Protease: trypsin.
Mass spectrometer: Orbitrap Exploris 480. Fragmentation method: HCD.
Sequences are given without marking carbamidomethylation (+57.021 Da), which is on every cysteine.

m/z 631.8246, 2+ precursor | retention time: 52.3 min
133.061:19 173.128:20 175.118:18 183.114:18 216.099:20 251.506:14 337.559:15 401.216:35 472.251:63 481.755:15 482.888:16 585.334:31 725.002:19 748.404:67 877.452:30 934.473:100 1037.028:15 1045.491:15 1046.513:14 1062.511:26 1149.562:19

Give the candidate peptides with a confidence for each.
{"LSQGEYLAPER": "99%"}

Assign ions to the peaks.
y8	934.473
y6	748.404
y4	472.251
y3	401.216
y5	585.334
y7	877.452
y9	1062.511
internal-SQ	216.099
a2	173.128
y10	1149.562
y1	175.118
b2-H2O	183.114
y9-NH3	1045.491

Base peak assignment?
The peak at m/z 934.473 belongs to y8, i.e. the last 8 residues (GEYLAPER), charge 1+.

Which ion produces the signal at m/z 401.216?
Ion: y3. m/z: 401.216. Corresponds to the last 3 residues (PER), charge 1+.

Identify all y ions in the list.
y1, y3, y4, y5, y6, y7, y8, y9 and y10.